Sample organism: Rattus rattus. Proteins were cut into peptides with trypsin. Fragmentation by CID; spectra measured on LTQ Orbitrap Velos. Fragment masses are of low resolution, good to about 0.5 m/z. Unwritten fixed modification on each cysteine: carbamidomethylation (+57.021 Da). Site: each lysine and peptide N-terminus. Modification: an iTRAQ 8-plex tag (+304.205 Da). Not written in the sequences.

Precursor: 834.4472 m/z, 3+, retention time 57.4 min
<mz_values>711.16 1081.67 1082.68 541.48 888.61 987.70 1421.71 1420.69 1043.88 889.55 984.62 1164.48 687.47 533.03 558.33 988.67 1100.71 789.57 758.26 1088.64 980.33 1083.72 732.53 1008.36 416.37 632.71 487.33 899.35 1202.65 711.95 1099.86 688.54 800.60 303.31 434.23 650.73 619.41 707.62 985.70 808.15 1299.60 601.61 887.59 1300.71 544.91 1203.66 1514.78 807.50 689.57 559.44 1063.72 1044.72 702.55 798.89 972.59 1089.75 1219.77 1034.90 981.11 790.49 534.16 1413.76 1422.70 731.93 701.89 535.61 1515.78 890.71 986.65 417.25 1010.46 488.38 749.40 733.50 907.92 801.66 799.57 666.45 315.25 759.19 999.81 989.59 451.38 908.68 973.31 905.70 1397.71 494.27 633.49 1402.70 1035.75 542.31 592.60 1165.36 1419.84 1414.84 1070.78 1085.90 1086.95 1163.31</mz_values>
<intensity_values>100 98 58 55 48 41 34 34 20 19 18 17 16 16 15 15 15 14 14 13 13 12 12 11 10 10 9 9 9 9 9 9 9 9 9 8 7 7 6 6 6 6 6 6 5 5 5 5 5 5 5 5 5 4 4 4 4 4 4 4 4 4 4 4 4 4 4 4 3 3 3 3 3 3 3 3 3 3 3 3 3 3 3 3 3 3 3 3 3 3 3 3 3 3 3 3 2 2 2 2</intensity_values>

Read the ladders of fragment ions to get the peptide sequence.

Precursor m/z 834.4472, charge 3+, neutral mass 2500.320 Da.

y series read C-terminus first; origin at water plus a proton (19.018):
y2 303.31: +284.29 = possibly F + H, or H + M(+15.99), or Q + R
y3 416.37: +113.06 = L/I
y4 487.33: +70.96 = A
y5 558.33: +71.00 = A
y6 687.47: +129.14 = E
y7 800.60: +113.13 = L/I
y8 887.59: +86.99 = S
y9 984.62: +97.03 = P
y10 1081.67: +97.05 = P
y ion 1413.76: +332.09 = an unresolved gap
y ion 1514.78: +101.02 = T
From the last y ion to the whole peptide (MH+): 986.55 = an unresolved gap

Beginning at a proton (1.007), read the b ions from the N-terminus:
b ion 619.41: +618.40 = possibly Q + W, after taking off the terminal +304.21
b ion 732.53: +113.12 = L/I
b ion 789.57: +57.04 = G
b ion 888.61: +99.04 = V
b ion 987.70: +99.09 = V
b ion 1088.64: +100.94 = T
b ion 1202.65: +114.01 = N
b ion 1420.69: +218.04 = possibly A + F, or A + M(+15.99), or M + S

Putting the steps together: [gap 618.40]LGVVTN[gap 218.04]PPSLEAAL[gap 284.29]. This is not a full sequence. L stands for leucine or isoleucine, which have the same mass.

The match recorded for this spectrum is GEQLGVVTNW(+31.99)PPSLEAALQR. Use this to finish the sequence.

- (+304.21)-GEQ: calculated 618.328, observed 618.40
- W(+31.99): calculated 218.069, observed 218.04
- QR: calculated 284.160, observed 284.29
Its calculated mass is 2500.323 Da, and the precursor gives 2500.320.

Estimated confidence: 90%
Assigned peaks: 303.31 (y2), 416.37 (y3), 417.25 (y3 isotope), 487.33 (y4), 488.38 (y4 isotope), 541.48 (y10^2+), 558.33 (y5), 559.44 (y5 isotope), 619.41 (b3), 687.47 (y6), 688.54 (y6 isotope), 707.62 (y12^2+), 711.16 (b10^2+), 732.53 (b4), 733.50 (b4 isotope), 758.26 (y13^2+), 789.57 (b5), 790.49 (b5 isotope), 800.60 (y7), 801.66 (y7 isotope), 807.50 (y14^2+), 887.59 (y8), 888.61 (b6), 889.55 (b6 isotope), 899.35 (b14-18^2+), 972.59 (b15^2+), 984.62 (y9), 985.70 (y9 isotope), 987.70 (b7), 988.67 (b7 isotope), 1008.36 (b16^2+), 1043.88 (b17^2+), 1063.72 (y10-18), 1081.67 (y10), 1082.68 (y10 isotope), 1088.64 (b8), 1089.75 (b8 isotope), 1164.48 (b19^2+), 1202.65 (b9), 1203.66 (b9 isotope), 1413.76 (y12), 1414.84 (y12 isotope), 1420.69 (b10), 1421.71 (b10 isotope), 1514.78 (y13), 1515.78 (y13 isotope)